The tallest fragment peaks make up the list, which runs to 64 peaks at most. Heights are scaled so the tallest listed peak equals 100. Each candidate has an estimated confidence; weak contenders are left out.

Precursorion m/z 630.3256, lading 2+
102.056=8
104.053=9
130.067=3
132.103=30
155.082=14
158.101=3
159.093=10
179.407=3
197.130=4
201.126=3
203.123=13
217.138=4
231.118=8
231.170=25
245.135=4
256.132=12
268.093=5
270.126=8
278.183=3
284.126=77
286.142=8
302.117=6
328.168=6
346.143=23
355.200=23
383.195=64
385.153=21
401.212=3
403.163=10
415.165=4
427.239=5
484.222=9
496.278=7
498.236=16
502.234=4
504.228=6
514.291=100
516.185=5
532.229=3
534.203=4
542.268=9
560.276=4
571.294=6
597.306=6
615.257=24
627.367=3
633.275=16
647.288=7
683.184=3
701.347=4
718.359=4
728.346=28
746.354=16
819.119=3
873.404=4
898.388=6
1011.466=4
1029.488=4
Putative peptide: MVDWTIPGEVL - very strong
Mods: none | Calculated monoisotopic mass: 1258.6268 Da | Mass error: +7.8 ppm | Matched intensity: 75% | Bonds covered: 7 of 10 | Measured neutral mass: 1258.637 Da
What each peak is: 132.103: y1+, 231.170: y2+, 514.291: y5+, 627.367: y6+, 231.118: b2+, 346.143: b3+, 532.229: b4+, 633.275: b5+, 746.354: b6+, 1029.488: b9+, 496.278: y5-H2O+, 615.257: b5-H2O+, 728.346: b6-H2O+, 1011.466: b9-H2O+, 203.123: a2+, 504.228: a4+, 155.082: PG internal, 284.126: PGE internal, 286.142: GEV internal, 302.117: DW internal, 383.195: PGEV internal, 385.153: DWT-H2O internal, 403.163: DWT internal, 502.234: VDWT internal, 102.056: Imm-E, 104.053: Imm-M, 159.093: Imm-W

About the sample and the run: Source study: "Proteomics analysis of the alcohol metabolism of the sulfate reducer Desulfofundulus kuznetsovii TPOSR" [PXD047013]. Organism(s): Desulfofundulus sp. TPOSR. Experimental condition: strain: TPOSR (DSM 110707); genome: GCF_011393055.1; material: cells; time: mid-exponential phase. The peptides come from proteins digested with trypsin. Which instrument and fragmentation? Orbitrap Exploris 480 and HCD.